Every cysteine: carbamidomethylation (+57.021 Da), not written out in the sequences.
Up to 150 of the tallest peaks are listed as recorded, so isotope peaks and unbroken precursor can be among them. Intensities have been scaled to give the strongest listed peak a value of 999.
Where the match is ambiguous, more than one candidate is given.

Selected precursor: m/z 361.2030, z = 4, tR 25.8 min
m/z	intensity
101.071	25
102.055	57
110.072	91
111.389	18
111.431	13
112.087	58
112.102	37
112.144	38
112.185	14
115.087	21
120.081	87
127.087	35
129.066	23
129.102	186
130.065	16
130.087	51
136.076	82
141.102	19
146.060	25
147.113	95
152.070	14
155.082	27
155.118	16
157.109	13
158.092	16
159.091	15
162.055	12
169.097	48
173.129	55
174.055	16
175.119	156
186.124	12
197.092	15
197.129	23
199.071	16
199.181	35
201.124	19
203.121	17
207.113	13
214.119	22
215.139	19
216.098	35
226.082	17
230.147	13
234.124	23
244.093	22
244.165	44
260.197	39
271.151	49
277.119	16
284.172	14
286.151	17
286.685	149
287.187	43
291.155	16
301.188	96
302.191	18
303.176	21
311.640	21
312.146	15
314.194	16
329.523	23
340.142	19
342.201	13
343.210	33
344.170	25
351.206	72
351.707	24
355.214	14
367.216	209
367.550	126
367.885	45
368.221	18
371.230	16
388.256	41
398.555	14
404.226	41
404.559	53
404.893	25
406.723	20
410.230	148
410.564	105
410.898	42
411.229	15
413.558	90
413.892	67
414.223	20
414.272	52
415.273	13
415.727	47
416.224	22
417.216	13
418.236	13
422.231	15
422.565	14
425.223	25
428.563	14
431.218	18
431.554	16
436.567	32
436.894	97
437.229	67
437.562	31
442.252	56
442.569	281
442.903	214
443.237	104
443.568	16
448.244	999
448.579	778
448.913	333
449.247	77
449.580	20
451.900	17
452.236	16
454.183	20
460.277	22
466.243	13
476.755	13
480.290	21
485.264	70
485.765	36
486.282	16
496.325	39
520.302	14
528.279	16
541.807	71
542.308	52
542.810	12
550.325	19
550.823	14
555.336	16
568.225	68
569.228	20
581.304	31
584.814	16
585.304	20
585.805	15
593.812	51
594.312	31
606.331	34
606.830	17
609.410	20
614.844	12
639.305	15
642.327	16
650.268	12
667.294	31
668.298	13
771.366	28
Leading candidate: VNELREELQRR
Confidence: very high
Competing matches: none found
Modified residues: none; Formula: C59H104N22O20; Calculated mass: 1440.7797 Da; Intensity explained: 53%; Backbone bonds with an ion: 8 of 10
Fragment annotation: {"101.071": "Imm-Q", "102.055": "Imm-E", "112.087": "Imm-R-NH3", "157.109": "y1-H2O+", "158.092": "y1-NH3+", "175.119": "y1+", "186.124": "a2+", "197.092": "b2-NH3+", "214.119": "b2+", "216.098": "internal NE-CO", "226.082": "internal NE-H2O", "244.093": "internal NE", "286.151": "internal RE", "286.685": "y4++", "287.187": "y4++ 13C", "314.194": "y2-NH3+", "329.523": "y7+++", "342.201": "y5-H2O++", "351.206": "y5++", "351.707": "y5++ 13C", "367.216": "y8+++", "367.550": "y8+++ 13C", "367.885": "y8+++ 13C2", "368.221": "y8+++ 13C3", "406.723": "y6-H2O++", "410.230": "y9+++", "410.564": "y9+++ 13C", "410.898": "y9+++ 13C2", "411.229": "y9+++ 13C3", "415.727": "y6++", "442.252": "y3-NH3+", "448.244": "y10+++", "448.579": "y10+++ 13C", "448.913": "y10+++ 13C2", "449.247": "y10+++ 13C3", "485.264": "y7-NH3++", "485.765": "y7-NH3++ 13C", "528.279": "internal ELRE", "541.807": "y8-NH3++", "542.308": "y8-NH3++ 13C", "542.810": "y8-NH3++ 13C2", "550.325": "y8++", "550.823": "y8++ 13C", "555.336": "y4-NH3+", "606.331": "y9-NH3++", "606.830": "y9-NH3++ 13C", "614.844": "y9++"}

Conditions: The sample was taken from Homo sapiens. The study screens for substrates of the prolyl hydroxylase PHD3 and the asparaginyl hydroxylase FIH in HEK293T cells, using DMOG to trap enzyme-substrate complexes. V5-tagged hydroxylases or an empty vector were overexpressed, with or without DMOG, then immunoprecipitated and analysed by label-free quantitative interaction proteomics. Experimental condition: strain: HEK293T; medium: DMEM with 10% fetal calf serum and 2 mM glutamine; method: Q Exactive, HCD, label-free. Protease: trypsin. Fragment ions were generated by HCD.